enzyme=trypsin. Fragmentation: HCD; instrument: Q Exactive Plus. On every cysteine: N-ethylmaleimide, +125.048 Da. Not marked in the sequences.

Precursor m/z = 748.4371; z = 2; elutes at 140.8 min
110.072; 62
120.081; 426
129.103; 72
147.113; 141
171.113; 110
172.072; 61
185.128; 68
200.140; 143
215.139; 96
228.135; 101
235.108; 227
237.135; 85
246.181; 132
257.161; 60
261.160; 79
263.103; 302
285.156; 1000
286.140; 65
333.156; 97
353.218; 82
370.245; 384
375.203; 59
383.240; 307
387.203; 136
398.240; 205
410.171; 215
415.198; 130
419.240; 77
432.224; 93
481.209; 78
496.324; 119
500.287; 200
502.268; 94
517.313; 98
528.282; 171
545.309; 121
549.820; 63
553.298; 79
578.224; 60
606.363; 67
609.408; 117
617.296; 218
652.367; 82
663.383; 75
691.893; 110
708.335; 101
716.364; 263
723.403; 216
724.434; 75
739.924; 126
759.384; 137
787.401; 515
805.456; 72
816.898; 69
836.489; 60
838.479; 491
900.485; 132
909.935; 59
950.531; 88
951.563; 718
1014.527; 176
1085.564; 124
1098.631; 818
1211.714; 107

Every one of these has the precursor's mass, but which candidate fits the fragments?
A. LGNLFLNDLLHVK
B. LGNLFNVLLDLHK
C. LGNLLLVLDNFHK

Answer: A, LGNLFLNDLLHVK. Ion matches (b and y): 18 for A, 12 for B and 11 for C.

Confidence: 99%
Peak labels: [(110.072, "imm. H"), (120.081, "imm. F"), (129.103, "y1-H2O"), (147.113, "y1"), (171.113, "b2"), (172.072, "internal GN"), (200.140, "internal NL-CO"), (228.135, "internal NL"), (237.135, "internal HV"), (246.181, "y2"), (257.161, "a3"), (261.160, "internal LF"), (285.156, "b3"), (370.245, "a4"), (375.203, "internal NLF"), (383.240, "y3"), (398.240, "b4"), (432.224, "internal GNLF"), (496.324, "y4"), (517.313, "a5"), (528.282, "b5-NH3"), (545.309, "b5"), (549.820, "y9^2"), (606.363, "y10^2"), (609.408, "y5"), (663.383, "y11^2"), (691.893, "y12^2"), (724.434, "y6"), (739.924, "p-NH3^2"), (838.479, "y7"), (951.563, "y8"), (1098.631, "y9"), (1211.714, "y10")]